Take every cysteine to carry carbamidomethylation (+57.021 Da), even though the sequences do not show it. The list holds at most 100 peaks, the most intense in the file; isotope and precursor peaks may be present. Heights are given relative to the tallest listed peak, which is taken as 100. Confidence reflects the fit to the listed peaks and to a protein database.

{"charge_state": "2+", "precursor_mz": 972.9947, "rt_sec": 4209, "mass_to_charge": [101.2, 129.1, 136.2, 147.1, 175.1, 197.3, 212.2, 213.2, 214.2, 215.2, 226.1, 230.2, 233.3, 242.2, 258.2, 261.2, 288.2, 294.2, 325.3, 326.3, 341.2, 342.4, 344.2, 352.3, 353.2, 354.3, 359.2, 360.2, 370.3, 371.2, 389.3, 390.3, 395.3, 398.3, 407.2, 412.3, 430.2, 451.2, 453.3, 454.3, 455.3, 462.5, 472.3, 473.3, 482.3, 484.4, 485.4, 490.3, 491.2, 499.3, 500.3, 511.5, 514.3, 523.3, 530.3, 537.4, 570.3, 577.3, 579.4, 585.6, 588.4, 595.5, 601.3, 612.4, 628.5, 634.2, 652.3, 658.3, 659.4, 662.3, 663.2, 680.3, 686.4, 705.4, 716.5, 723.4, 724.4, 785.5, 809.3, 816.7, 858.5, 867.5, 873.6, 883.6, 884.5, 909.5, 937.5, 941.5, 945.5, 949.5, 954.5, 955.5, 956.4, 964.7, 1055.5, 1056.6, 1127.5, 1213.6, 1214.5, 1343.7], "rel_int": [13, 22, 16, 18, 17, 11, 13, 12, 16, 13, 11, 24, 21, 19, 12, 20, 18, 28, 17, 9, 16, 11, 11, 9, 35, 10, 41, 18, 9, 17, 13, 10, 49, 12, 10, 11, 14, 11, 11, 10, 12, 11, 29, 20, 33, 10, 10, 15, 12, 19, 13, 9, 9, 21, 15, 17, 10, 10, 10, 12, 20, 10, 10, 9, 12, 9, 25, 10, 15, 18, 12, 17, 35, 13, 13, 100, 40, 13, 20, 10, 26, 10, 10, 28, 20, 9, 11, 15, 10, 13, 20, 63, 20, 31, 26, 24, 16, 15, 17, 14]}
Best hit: FIQTLESATACPPGLPSR
ID confidence: very strong, 99%
PTMs: only the fixed ones; Mass error: -1.4 ppm; Explained intensity: 25%; Measured neutral mass: 1943.975 Da; Residues the ladder does not order: F1-I2, L5-E6, S7-A8, P12-L15, P16-S17
Assignments: y1 at 175.1 | b2 at 261.2 | y3 at 359.2 | b3-H2O at 371.2 | b3 at 389.3 | y4-NH3 at 455.3 | y4 or b4-H2O at 472.3 | b4 at 490.3 | y7-H2O at 705.4 | y7 at 723.4 | y7 isotope at 724.4 | y8 at 883.6 | y8 isotope at 884.5 | y9-NH3 at 937.5 | y9 at 954.5 | y10 at 1055.5 | y12 at 1213.6

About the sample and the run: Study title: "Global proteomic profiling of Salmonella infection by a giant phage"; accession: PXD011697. Biological source: Salmonella phage SPN3US. The sample: material: cells; medium: M9CA medium with glucose. For digestion, trypsin was used. Mass spectrometer: Orbitrap Fusion Lumos. Low-resolution MS/MS; allow 0.5 m/z on fragment masses.